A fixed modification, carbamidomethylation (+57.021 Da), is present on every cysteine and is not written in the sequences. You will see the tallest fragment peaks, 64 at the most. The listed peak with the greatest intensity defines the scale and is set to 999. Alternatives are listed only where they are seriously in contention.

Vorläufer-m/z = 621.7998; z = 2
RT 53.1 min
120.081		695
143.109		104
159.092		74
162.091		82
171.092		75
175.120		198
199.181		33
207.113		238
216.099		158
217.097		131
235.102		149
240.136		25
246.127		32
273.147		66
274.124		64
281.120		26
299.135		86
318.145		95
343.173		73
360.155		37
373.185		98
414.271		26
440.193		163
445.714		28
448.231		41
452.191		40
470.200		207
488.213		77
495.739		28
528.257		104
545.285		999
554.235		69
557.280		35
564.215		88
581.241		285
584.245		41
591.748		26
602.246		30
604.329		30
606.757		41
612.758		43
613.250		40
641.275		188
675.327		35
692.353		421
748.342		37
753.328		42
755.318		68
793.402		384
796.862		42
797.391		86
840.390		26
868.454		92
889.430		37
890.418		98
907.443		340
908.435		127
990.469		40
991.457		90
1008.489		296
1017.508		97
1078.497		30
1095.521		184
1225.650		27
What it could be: {"FSTNTFPSWR": "firm, 99%"}
Modified residues: none
Elemental formula: C58H79N15O16
Theoretical neutral mass: 1241.5829 Da
Precursor error: +1.7 ppm
Intensity explained: 61%
Bonds covered: 8 of 9
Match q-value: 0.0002
Source protein: Glutamate synthase [NADPH] large chain (gltB, Q57A29)
Organism: Brucella abortus
Measured neutral mass: 1241.585 Da
Stretches of unproven order: S8-W9
Explained peaks:
120.081		695 [imm. F]
143.109		104 [unassigned]
159.092		74 [imm. W]
162.091		82 [unassigned]
171.092		75 [unassigned]
175.120		198 [y1]
199.181		33 [unassigned]
207.113		238 [a2]
216.099		158 [int(TN)]
217.097		131 [b2-H2O]
235.102		149 [unassigned]
240.136		25 [unassigned]
246.127		32 [unassigned]
273.147		66 [unassigned]
274.124		64 [unassigned]
281.120		26 [unassigned]
299.135		86 [unassigned]
318.145		95 [b3-H2O]
343.173		73 [unassigned]
360.155		37 [unassigned]
373.185		98 [unassigned]
414.271		26 [unassigned]
440.193		163 [unassigned]
445.714		28 [y7-NH3^2]
448.231		41 [y3]
452.191		40 [unassigned]
470.200		207 [unassigned]
488.213		77 [unassigned]
495.739		28 [y8-H2O^2]
528.257		104 [y4-NH3]
545.285		999 [y4]
554.235		69 [unassigned]
557.280		35 [unassigned]
564.215		88 [unassigned]
581.241		285 [unassigned]
584.245		41 [unassigned]
591.748		26 [unassigned]
602.246		30 [unassigned]
604.329		30 [unassigned]
606.757		41 [unassigned]
612.758		43 [unassigned]
613.250		40 [unassigned]
641.275		188 [unassigned]
675.327		35 [y5-NH3]
692.353		421 [y5]
748.342		37 [unassigned]
753.328		42 [unassigned]
755.318		68 [unassigned]
793.402		384 [y6]
796.862		42 [unassigned]
797.391		86 [unassigned]
840.390		26 [unassigned]
868.454		92 [unassigned]
889.430		37 [y7-H2O]
890.418		98 [y7-NH3]
907.443		340 [y7]
908.435		127 [unassigned]
990.469		40 [unassigned]
991.457		90 [y8-NH3]
1008.489		296 [y8]
1017.508		97 [unassigned]
1078.497		30 [y9-NH3]
1095.521		184 [y9]
1225.650		27 [unassigned]

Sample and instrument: The sample was sourced from Brucella abortus. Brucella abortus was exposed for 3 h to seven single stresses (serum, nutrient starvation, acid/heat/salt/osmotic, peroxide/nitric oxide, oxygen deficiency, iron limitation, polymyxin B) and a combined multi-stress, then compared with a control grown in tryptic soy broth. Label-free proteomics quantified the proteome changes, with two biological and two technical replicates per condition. The sample: strain: 104-M; material: cells. Enzyme: trypsin. Instrument used: Q Exactive.